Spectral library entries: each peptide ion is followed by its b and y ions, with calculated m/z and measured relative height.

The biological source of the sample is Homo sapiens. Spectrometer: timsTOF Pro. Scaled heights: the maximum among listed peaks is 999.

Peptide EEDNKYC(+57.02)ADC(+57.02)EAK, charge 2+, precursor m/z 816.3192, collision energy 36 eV
507.223,811 <y4>
616.257,129 <b5>
622.250,153 <y5>
779.321,118 <b6>
853.318,976 <y7>
1010.388,165 <b8>
1016.381,999 <y8>
1125.415,153 <b9>

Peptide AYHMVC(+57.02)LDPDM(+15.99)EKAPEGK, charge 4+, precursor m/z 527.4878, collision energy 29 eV
333.177,201 <y3>
372.167,876 <b3>
381.657,558 <b6^2>
430.230,832 <y4>
501.267,659 <y5>
503.207,647 <b4>
510.737,514 <y9^2>
559.263,999 <y10^2>
602.276,575 <b5>
616.777,486 <y11^2>
629.362,357 <y6>
673.319,61 <y12^2>
758.404,335 <y7>
762.306,312 <b6>
905.440,246 <y8>
990.417,251 <b8>
1020.467,251 <y9>
1117.519,279 <y10>
1677.707,56 <b14>

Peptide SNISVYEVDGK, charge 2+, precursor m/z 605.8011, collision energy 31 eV
202.082,362 <b2>
204.134,456 <y2>
315.166,321 <b3>
319.161,424 <y3>
402.198,67 <b4>
418.230,336 <y4>
547.272,507 <y5>
664.330,528 <b6>
710.336,771 <y6>
793.373,378 <b7>
809.404,399 <y7>
896.436,999 <y8>
1009.520,383 <y9>

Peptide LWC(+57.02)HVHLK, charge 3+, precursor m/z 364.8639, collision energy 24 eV
260.197,544 <y2>
300.171,326 <b2>
397.211,999 <y6^2>
397.256,910 <y3>
417.197,514 <b6^2>
460.201,465 <b3>
490.250,989 <y7^2>
496.324,583 <y4>
597.260,247 <b4>
633.383,514 <y5>
793.414,277 <y6>

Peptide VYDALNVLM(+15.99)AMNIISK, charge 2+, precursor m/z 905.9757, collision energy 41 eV
234.145,372 <y2>
263.139,481 <b2>
347.229,599 <y3>
378.166,736 <b3>
449.203,390 <b4>
460.313,481 <y4>
562.287,572 <b5>
574.356,354 <y5>
676.330,754 <b6>
705.396,454 <y6>
775.398,999 <b7>
776.433,245 <y7>
888.483,381 <b8>
923.469,418 <y8>
1035.518,427 <b9>
1036.553,681 <y9>
1135.621,291 <y10>
1237.596,227 <b11>
1249.664,100 <y11>
1351.638,236 <b12>
1548.812,209 <y14>

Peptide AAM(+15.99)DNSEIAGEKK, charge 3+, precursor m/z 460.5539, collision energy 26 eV
275.208,708 <y2>
404.250,490 <y3>
405.144,490 <b4>
461.272,336 <y4>
488.259,518 <y9^2>
532.309,999 <y5>
606.219,554 <b6>
619.290,844 <y11^2>
645.393,236 <y6>
735.261,563 <b7>
774.436,563 <y7>
975.511,281 <y9>
1090.537,263 <y10>

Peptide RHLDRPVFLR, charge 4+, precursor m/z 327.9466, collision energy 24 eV
288.203,335 <y2>
294.167,999 <b2>
316.200,275 <y5^2>
339.693,592 <b5^2>
407.251,389 <b3>
435.271,682 <y3>
451.764,473 <y7^2>
522.278,371 <b4>
534.340,437 <y4>
631.393,586 <y5>

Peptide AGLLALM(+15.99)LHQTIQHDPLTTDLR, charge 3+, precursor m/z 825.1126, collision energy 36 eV
242.150,844 <b3>
288.203,629 <y2>
355.234,241 <b4>
426.271,612 <b5>
504.278,474 <y4>
534.278,439 <y9^2>
539.355,577 <b6>
583.324,396 <b11^2>
598.307,999 <y10^2>
605.325,181 <y5>
639.866,904 <b12^2>
686.391,491 <b7>
703.895,698 <b13^2>
772.424,749 <b14^2>
815.462,560 <y7>
829.938,732 <b15^2>
837.932,525 <y14^2>
894.474,500 <y15^2>
930.489,413 <y8>
967.991,792 <y16^2>
1024.533,431 <y17^2>
1060.052,517 <y18^2>
1064.592,327 <b10>
1067.548,319 <y9>
1093.567,689 <b20^2>
1116.594,293 <y19^2>
1165.640,439 <b11>
1173.136,448 <y20^2>
1195.607,396 <y10>

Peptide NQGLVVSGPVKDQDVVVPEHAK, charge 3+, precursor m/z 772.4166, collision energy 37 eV
243.109,387 <b2>
300.130,377 <b3>
355.209,293 <y3>
413.214,256 <b4>
484.251,241 <y4>
512.283,194 <b5>
581.304,999 <y5>
611.351,314 <b6>
661.857,408 <b13^2>
680.373,455 <y6>
682.862,309 <y12^2>
698.383,152 <b7>
719.370,209 <b14^2>
755.405,141 <b8>
768.904,408 <b15^2>
779.441,314 <y7>
780.923,350 <y14^2>
809.433,314 <y15^2>
818.439,638 <b16^2>
852.949,314 <y16^2>
878.509,319 <y8>
902.484,361 <y17^2>
952.018,366 <y18^2>
993.536,178 <y9>
1008.560,246 <y19^2>
1037.071,371 <y20^2>
1236.622,52 <y11>

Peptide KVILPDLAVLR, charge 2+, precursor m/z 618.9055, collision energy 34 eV
228.171,111 <b2>
288.203,52 <y2>
341.255,219 <b3>
387.271,115 <y3>
454.339,255 <b4>
458.309,125 <y4>
571.393,358 <y5>
666.419,100 <b6>
686.420,102 <y6>
779.503,98 <b7>
783.472,999 <y7>
850.540,76 <b8>
896.556,301 <y8>
949.608,48 <b9>
1009.640,366 <y9>
1108.709,22 <y10>

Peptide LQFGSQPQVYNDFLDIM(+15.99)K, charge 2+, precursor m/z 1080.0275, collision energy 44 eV
242.150,685 <b2>
294.148,485 <y2>
389.218,314 <b3>
407.232,552 <y3>
446.240,685 <b4>
522.259,647 <y4>
533.272,447 <b5>
635.343,209 <y5>
661.330,999 <b6>
782.412,752 <y6>
886.442,105 <b8>
897.439,419 <y7>
985.510,514 <b9>
1011.482,447 <y8>
1148.573,209 <b10>
1174.545,114 <y9>
1273.613,352 <y10>
1498.725,105 <y12>